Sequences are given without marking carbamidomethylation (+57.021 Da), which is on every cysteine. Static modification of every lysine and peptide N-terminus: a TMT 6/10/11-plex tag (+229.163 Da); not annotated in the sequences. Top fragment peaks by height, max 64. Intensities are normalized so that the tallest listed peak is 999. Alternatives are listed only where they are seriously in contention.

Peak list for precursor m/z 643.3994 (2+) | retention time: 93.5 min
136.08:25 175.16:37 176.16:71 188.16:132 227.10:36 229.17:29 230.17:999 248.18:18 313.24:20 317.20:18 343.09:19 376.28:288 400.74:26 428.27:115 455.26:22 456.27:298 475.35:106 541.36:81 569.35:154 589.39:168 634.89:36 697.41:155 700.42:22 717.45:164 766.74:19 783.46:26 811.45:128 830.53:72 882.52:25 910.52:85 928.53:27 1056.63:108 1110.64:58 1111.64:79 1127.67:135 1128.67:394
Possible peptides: {"PEIQNVK": 0.99}
Modifications: only the fixed ones
Calculated mass: 1284.7807 Da
Precursor mass error: +2.7 ppm
Intensity explained: 70%
Bonds covered: 5 of 6
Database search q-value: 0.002
Measured neutral mass: 1284.784 Da
Specificity: one end was not made by the enzyme
Residues the ladder does not order: P1-E2
What each peak is:
230.17 whole tag
376.28 y1
428.27 a2
455.26 int IQNV
456.27 b2
475.35 y2
541.36 a3
569.35 b3
589.39 y3
634.89 parent-NH3²⁺
697.41 b4
700.42 y4-NH3
717.45 y4
783.46 a5
811.45 b5
830.53 y5
882.52 a6
910.52 b6

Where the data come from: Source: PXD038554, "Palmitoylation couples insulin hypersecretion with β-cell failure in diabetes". The biological material was derived from Mus musculus. Conditions of this sample: material: pancreatic islets; extract: acyl-RAC palmitoylated protein enrichment. Digestion protease: trypsin. Measured on Q Exactive HF.